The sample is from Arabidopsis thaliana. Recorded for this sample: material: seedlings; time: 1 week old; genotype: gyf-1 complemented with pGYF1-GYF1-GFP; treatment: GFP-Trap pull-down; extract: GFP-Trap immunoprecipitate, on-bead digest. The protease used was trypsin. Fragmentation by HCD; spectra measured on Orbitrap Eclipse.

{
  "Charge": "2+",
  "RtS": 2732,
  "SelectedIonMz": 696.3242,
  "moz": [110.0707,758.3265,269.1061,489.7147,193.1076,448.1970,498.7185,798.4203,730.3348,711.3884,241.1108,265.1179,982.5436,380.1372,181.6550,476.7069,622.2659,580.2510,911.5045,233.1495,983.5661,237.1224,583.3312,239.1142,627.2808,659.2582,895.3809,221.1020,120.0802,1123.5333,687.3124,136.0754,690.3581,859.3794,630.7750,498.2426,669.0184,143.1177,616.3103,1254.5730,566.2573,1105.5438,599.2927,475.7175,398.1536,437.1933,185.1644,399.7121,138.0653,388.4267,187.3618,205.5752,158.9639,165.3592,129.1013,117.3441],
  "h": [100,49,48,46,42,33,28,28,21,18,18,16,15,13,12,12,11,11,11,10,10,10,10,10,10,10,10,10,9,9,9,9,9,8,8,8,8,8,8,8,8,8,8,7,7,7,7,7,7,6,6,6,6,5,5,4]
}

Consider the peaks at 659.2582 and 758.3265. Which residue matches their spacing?
gap=99.0683; residue=valine (V); residue mass=99.0684

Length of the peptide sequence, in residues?
Residue count: 12.

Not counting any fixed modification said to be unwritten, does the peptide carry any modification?
No reportable modification.

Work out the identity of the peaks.
110.0707 -> H immonium | 758.3265 -> b(7) | 269.1061 -> b(2) | 489.7147 -> b(9)-H2O^2 | 448.1970 -> b(8)^2 | 498.7185 -> b(9)^2 | 730.3348 -> a(7) | 241.1108 -> a(2) | 265.1179 -> internal TY | 380.1372 -> b(3)-H2O | 580.2510 -> b(10)^2 | 233.1495 -> y(2) | 237.1224 -> internal TY-CO | 239.1142 -> internal HT | 659.2582 -> b(6) | 895.3809 -> b(8) | 221.1020 -> internal HT-H2O | 120.0802 -> F immonium | 1123.5333 -> y(10) | 687.3124 -> prec-H2O^2 | 136.0754 -> Y immonium | 630.7750 -> b(11)^2 | 616.3103 -> y(5)-H2O | 1254.5730 -> y(11) | 398.1536 -> b(3)

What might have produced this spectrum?
HMEGFGVHTYTL, confident, 99%

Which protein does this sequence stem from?
Catalase-3 (CAT3, Q42547), residues 201 to 212; the same sequence is also encoded elsewhere (other genes: 3).